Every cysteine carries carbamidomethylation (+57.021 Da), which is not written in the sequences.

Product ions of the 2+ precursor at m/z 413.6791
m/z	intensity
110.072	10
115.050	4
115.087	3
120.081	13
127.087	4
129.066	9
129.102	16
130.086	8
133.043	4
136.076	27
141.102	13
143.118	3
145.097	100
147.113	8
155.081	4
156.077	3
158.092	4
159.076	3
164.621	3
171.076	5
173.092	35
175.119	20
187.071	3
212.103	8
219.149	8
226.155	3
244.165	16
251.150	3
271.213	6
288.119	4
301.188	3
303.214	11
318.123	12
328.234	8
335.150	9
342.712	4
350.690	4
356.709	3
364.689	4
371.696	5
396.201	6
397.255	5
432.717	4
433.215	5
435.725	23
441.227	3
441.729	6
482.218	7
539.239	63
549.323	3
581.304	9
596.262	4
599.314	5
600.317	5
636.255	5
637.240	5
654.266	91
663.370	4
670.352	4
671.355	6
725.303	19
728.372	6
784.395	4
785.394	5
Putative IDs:
* TADGFCR (0.99)
Cleavages seen: 6 of 6
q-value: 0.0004
Species: Phaffia rhodozyma
Measured neutral mass: 825.344 Da
Order taken from the database: none
Peak identities: 175.119: y1; 335.150: y2; 482.218: y3; 539.239: y4; 654.266: y5; 725.303: y6; 173.092: b2; 288.119: b3; 158.092: y1-NH3; 318.123: y2-NH3; 636.255: y5-H2O; 637.240: y5-NH3; 155.081: b2-H2O; 145.097: a2; 159.076: int. AD-CO; 187.071: int. AD; 120.081: immonium F; 133.043: immonium C(cam)

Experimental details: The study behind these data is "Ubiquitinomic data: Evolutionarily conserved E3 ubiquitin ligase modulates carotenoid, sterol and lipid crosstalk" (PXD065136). The sample was taken from Phaffia rhodozyma. Recorded for this sample: strain: CBS 6938; material: cells; time: 12 h culture; extract: K-ε-GG ubiquitin remnant peptide enrichment. Protease for the digest: trypsin. MS2 spectra: HCD, acquired on Q Exactive HF-X.